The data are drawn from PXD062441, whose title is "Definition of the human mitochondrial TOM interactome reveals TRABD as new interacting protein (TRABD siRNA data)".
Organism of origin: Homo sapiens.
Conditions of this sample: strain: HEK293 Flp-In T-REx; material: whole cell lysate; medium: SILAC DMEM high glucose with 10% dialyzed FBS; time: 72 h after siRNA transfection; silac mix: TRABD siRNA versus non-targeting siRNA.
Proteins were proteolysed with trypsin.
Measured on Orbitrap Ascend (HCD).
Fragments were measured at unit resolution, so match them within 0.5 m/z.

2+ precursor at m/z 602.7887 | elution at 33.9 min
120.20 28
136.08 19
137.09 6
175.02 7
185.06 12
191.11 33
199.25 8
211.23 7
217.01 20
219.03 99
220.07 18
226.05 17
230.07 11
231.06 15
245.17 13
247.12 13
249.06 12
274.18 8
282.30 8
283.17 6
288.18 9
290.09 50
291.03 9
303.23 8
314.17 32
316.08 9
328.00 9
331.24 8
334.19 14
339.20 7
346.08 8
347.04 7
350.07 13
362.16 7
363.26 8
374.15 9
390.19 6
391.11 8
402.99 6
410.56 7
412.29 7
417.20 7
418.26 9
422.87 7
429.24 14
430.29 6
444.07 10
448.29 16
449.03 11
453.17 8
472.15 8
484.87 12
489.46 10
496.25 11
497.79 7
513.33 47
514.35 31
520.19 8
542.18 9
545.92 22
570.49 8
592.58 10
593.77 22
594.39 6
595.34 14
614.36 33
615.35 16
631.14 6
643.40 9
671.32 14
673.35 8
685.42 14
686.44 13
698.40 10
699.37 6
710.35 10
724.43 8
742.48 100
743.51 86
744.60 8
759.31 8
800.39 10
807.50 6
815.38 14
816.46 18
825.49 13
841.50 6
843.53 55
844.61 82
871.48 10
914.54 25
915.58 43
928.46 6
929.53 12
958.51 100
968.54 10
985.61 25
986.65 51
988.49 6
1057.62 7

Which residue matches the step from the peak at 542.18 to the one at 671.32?
Observed difference: 129.14. Matching residue: glutamate (E). Residue mass: 129.04.

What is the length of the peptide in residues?
10 residues.

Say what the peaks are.
958.51 -> y8, 742.48 -> y6, 219.03 -> a2, 314.17 -> y2, 593.77 -> precursor-H2O^2+, 429.24 -> y3, 671.32 -> y5, 334.19 -> b3, 247.12 -> b2, 185.06 -> y1, 871.48 -> y7, 542.18 -> y4, 316.08 -> b3-H2O, 724.43 -> y6-H2O, 1057.62 -> y9, 412.29 -> y3-NH3

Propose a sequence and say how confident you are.
FVSEAELDER(+10), probability 99%